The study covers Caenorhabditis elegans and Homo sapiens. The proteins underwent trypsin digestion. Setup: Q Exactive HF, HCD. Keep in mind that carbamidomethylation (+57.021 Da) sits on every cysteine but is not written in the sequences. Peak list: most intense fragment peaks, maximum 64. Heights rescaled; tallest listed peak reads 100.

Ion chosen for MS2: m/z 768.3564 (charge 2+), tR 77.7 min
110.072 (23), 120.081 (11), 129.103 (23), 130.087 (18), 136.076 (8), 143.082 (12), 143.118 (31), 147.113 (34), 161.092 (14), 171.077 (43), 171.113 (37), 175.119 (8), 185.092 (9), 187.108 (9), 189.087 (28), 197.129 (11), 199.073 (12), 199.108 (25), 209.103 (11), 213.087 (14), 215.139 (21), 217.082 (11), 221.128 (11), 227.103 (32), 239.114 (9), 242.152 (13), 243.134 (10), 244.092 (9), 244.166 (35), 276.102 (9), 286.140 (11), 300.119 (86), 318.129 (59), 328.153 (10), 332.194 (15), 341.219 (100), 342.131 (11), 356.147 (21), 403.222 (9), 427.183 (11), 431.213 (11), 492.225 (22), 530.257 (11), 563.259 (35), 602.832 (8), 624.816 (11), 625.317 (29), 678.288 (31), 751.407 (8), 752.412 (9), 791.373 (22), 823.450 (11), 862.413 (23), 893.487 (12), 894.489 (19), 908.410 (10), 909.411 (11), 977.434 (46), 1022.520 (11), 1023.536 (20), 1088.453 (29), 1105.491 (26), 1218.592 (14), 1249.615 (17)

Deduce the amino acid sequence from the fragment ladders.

The 2+ precursor ion, m/z 768.3564, has neutral mass 1534.698 Da.

y series | from C-terminus | start H2O + H+ (19.018):
y1 147.113: +128.095 = K
y3 332.194: +185.081 = a gap, perhaps A + N, or G + Q
y4 492.225: +160.031 = C(+57.02)
y5 563.259: +71.034 = A
y6 678.288: +115.029 = D
y7 791.373: +113.085 = L/I
y8 862.413: +71.040 = A
y9 977.434: +115.021 = D
y10 1105.491: +128.057 = Q
y11 1218.592: +113.101 = L/I
Whole peptide (MH+) minus the last y ion: 317.11 = a gap, perhaps M + W

b ladder from the N-terminus, baseline proton = 1.007:
b2 189.087: +188.080 = a gap, perhaps G + M, or S + T
b3 318.129: +129.042 = E
b4 431.213: +113.084 = L/I

From these steps alone: <188.080>ELQDALDAC<185.081>K. Each L may be isoleucine.

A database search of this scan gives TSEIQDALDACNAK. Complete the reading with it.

TS weighs 188.080, for the gap of 188.080.
NA weighs 185.080, for the gap of 185.081.
Total: 1534.693 Da calculated, 1534.698 Da from the precursor.

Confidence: very high
Explained peaks: {"147.113": "y1", "332.194": "y3", "492.225": "y4", "563.259": "y5", "678.288": "y6", "791.373": "y7", "862.413": "y8", "977.434": "y9", "1105.491": "y10", "1218.592": "y11", "189.087": "b2", "318.129": "b3", "431.213": "b4", "129.103": "y1-H2O", "130.087": "y1-NH3", "1088.453": "y10-NH3", "171.077": "b2-H2O", "300.119": "b3-H2O", "161.092": "a2", "403.222": "a4", "199.073": "internal SE-H2O", "215.139": "internal EI-CO", "217.082": "internal SE", "242.152": "internal IQ", "243.134": "internal EI", "244.092": "internal QD"}
Likely interfering peptide: GLDPEEAASSVHPPK, 2+, precursor 767.38. Ions: b2 171.113, y2 244.166, b3 286.140, y3 341.219, y7 751.407, y9 893.487